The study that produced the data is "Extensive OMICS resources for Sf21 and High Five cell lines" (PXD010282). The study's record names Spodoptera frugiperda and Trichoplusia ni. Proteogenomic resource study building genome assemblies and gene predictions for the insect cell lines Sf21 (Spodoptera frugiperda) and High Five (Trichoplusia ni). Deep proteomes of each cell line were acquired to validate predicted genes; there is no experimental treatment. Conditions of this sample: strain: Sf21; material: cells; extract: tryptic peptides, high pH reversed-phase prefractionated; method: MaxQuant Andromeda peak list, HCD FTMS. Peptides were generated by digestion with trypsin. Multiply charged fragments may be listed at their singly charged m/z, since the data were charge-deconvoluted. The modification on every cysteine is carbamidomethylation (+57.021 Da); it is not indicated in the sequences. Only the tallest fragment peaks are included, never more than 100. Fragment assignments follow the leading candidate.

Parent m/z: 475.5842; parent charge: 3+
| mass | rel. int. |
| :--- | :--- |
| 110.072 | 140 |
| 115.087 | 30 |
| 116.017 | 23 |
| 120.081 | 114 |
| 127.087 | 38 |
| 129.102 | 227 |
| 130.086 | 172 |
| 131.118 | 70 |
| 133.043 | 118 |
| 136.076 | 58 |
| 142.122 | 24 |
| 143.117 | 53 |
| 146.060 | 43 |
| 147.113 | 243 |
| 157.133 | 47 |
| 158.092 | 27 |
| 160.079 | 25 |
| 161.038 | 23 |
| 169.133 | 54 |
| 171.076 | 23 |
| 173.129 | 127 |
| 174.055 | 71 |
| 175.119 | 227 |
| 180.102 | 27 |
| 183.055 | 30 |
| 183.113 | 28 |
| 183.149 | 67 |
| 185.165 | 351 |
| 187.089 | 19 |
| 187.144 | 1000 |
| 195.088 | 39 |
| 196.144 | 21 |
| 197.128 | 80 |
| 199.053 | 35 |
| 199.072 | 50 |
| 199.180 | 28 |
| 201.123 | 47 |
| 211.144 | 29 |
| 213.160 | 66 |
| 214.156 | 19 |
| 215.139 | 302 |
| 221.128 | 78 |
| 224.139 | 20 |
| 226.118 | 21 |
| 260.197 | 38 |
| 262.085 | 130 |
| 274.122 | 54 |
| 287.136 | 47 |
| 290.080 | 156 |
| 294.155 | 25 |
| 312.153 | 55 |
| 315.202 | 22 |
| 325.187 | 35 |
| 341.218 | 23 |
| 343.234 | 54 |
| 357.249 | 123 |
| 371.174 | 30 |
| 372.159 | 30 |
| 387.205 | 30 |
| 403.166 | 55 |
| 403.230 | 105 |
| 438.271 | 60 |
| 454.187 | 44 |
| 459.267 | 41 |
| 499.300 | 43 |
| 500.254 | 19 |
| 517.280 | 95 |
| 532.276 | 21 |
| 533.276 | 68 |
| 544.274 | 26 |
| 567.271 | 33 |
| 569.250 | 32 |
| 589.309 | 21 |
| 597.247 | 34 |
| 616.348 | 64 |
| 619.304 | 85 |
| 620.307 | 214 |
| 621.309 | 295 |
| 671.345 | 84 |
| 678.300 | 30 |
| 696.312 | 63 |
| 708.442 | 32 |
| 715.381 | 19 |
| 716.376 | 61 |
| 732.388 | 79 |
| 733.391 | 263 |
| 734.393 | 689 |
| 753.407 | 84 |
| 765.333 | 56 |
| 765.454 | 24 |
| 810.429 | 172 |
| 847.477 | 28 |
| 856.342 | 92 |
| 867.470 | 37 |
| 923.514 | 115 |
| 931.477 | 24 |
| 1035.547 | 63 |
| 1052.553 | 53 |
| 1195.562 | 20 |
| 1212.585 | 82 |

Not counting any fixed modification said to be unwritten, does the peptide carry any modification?
Modifications to report: none.

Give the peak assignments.
147.113 -> y1, 260.197 -> y2, 357.249 -> y3, 517.280 -> y4, 616.348 -> y5, 753.407 -> y6, 810.429 -> y7, 923.514 -> y8, 1052.553 -> y9, 1212.585 -> y10, 213.160 -> b2, 129.102 -> y1-H2O, 130.086 -> y1-NH3, 500.254 -> y4-NH3, 1195.562 -> y10-NH3, 185.165 -> a2, 294.155 -> internal GHV, 371.174 -> internal CPL, 403.166 -> internal LCE, 454.187 -> internal GHVC, 110.072 -> imm H, 133.043 -> imm C(cam)

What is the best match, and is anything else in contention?
* VLCELGHVCPLK | almost certain, 99%

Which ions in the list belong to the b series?
b2.